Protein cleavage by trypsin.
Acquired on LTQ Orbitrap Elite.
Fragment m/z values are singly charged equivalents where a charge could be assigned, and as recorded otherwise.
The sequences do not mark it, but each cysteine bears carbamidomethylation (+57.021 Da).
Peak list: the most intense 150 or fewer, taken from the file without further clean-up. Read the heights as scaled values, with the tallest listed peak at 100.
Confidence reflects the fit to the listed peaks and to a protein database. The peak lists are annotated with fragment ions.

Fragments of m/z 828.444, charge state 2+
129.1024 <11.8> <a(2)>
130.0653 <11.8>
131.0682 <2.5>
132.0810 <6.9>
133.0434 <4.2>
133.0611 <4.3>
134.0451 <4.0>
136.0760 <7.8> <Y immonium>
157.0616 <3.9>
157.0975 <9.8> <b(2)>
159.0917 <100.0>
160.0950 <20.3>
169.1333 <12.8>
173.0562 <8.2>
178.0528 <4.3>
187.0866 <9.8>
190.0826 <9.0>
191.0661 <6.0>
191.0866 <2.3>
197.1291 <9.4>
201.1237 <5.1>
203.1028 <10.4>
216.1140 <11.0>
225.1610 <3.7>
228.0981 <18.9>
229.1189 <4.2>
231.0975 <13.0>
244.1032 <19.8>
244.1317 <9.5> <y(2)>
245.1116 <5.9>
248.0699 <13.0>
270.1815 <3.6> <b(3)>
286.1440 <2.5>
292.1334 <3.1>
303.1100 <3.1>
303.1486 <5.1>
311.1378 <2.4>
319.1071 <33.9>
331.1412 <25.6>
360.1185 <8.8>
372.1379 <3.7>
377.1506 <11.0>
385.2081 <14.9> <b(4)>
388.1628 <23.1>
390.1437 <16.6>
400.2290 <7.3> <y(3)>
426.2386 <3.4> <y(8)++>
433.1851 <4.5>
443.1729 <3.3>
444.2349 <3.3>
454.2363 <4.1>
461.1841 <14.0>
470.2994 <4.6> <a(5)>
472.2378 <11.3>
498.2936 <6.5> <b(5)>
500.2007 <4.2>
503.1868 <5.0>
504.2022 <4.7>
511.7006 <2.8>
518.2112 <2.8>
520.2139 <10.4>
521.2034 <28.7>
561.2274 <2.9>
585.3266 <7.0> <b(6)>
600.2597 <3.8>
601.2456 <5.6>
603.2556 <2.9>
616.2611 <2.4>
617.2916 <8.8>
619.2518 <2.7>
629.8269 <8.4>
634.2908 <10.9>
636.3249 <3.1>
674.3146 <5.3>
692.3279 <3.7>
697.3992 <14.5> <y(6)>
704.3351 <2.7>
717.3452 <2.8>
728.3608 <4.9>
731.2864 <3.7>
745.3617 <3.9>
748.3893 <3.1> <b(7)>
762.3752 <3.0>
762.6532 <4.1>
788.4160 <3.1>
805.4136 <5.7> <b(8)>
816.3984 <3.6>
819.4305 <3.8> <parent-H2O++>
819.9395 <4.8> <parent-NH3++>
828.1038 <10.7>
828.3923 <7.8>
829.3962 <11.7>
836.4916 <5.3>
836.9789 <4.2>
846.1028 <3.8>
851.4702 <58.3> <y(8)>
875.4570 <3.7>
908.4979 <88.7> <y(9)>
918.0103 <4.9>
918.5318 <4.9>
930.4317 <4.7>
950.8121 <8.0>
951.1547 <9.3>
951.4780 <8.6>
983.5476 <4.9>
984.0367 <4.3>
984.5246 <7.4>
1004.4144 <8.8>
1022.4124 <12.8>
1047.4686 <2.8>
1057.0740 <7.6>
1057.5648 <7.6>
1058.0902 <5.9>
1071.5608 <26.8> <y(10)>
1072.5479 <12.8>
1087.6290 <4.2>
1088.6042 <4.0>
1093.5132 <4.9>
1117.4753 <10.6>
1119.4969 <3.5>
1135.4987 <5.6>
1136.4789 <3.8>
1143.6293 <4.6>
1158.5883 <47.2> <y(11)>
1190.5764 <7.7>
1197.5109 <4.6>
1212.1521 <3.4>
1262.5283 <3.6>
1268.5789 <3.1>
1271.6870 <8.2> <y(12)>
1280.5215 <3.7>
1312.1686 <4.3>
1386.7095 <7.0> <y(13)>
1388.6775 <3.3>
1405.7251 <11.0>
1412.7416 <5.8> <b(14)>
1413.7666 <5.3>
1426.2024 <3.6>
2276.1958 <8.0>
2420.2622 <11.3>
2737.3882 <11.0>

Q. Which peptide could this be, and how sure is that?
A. GVLDLSYGPGPSLRPQ, probability 99%

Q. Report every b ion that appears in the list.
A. b2, b3, b4, b5, b6, b7, b8 and b14.

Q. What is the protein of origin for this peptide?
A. Protein PRRC2B (PRRC2B, Q5JSZ5), residues 189 to 204.